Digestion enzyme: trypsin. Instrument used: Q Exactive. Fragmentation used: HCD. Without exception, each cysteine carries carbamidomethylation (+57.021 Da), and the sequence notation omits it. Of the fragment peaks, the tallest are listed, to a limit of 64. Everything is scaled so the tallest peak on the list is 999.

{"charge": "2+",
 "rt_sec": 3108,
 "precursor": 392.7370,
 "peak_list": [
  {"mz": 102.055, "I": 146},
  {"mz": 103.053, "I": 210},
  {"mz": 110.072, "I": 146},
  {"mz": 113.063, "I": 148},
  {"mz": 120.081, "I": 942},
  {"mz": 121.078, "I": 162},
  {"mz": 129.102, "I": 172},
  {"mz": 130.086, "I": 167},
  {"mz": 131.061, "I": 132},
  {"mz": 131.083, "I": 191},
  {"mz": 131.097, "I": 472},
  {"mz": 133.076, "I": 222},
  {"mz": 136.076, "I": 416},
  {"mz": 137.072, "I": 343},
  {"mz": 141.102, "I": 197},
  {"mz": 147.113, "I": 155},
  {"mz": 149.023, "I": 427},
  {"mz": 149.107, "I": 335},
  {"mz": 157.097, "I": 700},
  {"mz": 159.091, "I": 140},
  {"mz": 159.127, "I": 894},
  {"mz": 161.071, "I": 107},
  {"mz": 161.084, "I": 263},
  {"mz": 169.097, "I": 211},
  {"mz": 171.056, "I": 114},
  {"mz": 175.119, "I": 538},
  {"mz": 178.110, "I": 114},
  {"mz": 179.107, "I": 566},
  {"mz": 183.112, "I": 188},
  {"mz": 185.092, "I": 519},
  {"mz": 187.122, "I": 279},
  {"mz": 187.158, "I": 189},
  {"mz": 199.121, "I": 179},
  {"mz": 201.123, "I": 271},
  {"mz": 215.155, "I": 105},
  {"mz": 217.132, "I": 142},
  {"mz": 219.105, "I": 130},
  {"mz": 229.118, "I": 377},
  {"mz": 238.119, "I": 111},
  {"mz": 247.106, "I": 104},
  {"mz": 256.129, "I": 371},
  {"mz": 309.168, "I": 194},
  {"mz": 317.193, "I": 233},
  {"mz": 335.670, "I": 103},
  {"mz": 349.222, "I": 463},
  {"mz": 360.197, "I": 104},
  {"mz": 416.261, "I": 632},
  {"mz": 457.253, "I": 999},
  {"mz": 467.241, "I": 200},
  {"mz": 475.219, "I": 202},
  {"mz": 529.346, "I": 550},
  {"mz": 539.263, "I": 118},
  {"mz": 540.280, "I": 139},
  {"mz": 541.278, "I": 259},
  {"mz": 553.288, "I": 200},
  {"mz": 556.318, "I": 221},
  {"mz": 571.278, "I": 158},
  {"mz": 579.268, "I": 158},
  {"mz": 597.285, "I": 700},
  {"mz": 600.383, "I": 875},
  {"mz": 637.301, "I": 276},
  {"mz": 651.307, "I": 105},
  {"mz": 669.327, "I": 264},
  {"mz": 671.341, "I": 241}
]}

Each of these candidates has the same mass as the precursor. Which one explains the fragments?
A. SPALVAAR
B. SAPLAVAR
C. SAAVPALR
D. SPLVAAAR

Candidate A. Match counts for b and y ions: 8 for A, 5 for B, 2 for C and 5 for D.

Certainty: confident
Assigned peaks:
mz,ion
157.097,a2
175.119,y1
185.092,b2
238.119,b3-H2O
256.129,b3
317.193,y3
349.222,y7++
416.261,y4
529.346,y5
600.383,y6